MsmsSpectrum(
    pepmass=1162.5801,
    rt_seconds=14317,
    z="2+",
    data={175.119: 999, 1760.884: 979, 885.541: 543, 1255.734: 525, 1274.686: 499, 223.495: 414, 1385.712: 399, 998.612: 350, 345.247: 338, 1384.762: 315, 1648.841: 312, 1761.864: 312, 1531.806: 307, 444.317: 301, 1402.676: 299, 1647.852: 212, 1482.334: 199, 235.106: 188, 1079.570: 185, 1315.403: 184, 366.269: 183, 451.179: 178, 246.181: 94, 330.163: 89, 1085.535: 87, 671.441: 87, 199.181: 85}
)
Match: AYSEINDFEEQLVDAGVVVVK
Conf.: 0.90
Not ruled out: none found
PTMs: none
Backbone bonds with an ion: 12 of 20
Taxon: Pseudomonas putida
Precursor neutral mass: 2323.146 Da
Stretches of unproven order: A1-Y2, S3-E4, N6-D7, E10-Q11, V13-D14, A15-V17, V20-K21
Annotation:
b2	235.106
y2	246.181
int. SEI	330.163
y3	345.247
y4	444.317
b4	451.179
y7	671.441
y9	885.541
y10	998.612
y12	1255.734
y13	1384.762
y14	1531.806
y16	1760.884

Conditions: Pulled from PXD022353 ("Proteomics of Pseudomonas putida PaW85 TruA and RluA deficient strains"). Origin (species): Pseudomonas putida KT2440. The sample: strain: PaW85 (KT2440 isogenic); material: whole cells; genotype: rluA deletion; medium: M9 glucose + casamino acids; time: mid-log phase. The proteins had been digested by trypsin. Spectra from LTQ Orbitrap XL.